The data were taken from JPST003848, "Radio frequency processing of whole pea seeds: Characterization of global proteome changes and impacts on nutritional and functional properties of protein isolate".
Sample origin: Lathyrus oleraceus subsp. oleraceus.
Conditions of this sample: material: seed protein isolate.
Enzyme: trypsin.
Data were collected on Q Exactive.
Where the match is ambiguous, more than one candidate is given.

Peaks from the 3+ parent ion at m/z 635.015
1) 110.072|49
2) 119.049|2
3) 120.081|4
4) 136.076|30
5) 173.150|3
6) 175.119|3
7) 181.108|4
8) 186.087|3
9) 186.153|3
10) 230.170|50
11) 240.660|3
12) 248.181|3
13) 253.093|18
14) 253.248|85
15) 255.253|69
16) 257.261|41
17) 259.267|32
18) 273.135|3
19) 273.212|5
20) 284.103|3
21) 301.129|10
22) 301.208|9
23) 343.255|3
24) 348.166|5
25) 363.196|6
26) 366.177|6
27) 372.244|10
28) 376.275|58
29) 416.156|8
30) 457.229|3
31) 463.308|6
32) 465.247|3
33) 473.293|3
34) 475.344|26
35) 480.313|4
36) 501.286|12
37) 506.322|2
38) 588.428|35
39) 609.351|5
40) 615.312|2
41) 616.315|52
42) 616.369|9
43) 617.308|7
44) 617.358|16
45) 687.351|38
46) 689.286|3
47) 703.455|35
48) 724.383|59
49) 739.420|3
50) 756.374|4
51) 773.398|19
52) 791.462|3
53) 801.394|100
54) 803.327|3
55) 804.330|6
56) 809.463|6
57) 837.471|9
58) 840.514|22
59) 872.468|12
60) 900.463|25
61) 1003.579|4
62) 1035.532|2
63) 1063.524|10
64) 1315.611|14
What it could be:
1. (tmt)-AAEDANVYHDLVK(tmt), very high
Modified residues: a TMT 6/10/11-plex tag on the N-terminus and a TMT 6/10/11-plex tag on K13; Elemental formula: C79[13C]8H137N19[15N]2O26; Matched intensity: 62%; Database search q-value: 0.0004; Taxon: Pisum sativum; Measured neutral mass: 1902.023 Da
Peak assignments:
1) 110.072|49 "imm. H"
2) 119.049|2 "none"
3) 120.081|4 "none"
4) 136.076|30 "imm. Y"
5) 173.150|3 "none"
6) 175.119|3 "none"
7) 181.108|4 "none"
8) 186.087|3 "internal AN"
9) 186.153|3 "none"
10) 230.170|50 "tag ion"
11) 240.660|3 "none"
12) 248.181|3 "none"
13) 253.093|18 "internal HD"
14) 253.248|85 "none"
15) 255.253|69 "none"
16) 257.261|41 "none"
17) 259.267|32 "none"
18) 273.135|3 "internal YH-CO"
19) 273.212|5 "a1+"
20) 284.103|3 "none"
21) 301.129|10 "internal YH"
22) 301.208|9 "b1+"
23) 343.255|3 "none"
24) 348.166|5 "none"
25) 363.196|6 "none"
26) 366.177|6 "internal HDL"
27) 372.244|10 "b2+"
28) 376.275|58 "y1+"
29) 416.156|8 "internal YHD"
30) 457.229|3 "none"
31) 463.308|6 "none"
32) 465.247|3 "internal HDLV"
33) 473.293|3 "a3+"
34) 475.344|26 "y2+"
35) 480.313|4 "none"
36) 501.286|12 "b3+"
37) 506.322|2 "none"
38) 588.428|35 "y3+"
39) 609.351|5 "none"
40) 615.312|2 "none"
41) 616.315|52 "b4+"
42) 616.369|9 "none"
43) 617.308|7 "none"
44) 617.358|16 "none"
45) 687.351|38 "b5+"
46) 689.286|3 "none"
47) 703.455|35 "y4+"
48) 724.383|59 "none"
49) 739.420|3 "none"
50) 756.374|4 "none"
51) 773.398|19 "a6+"
52) 791.462|3 "none"
53) 801.394|100 "b6+"
54) 803.327|3 "none"
55) 804.330|6 "none"
56) 809.463|6 "none"
57) 837.471|9 "none"
58) 840.514|22 "y5+"
59) 872.468|12 "a7+"
60) 900.463|25 "b7+"
61) 1003.579|4 "y6+"
62) 1035.532|2 "a8+"
63) 1063.524|10 "b8+"
64) 1315.611|14 "b10+"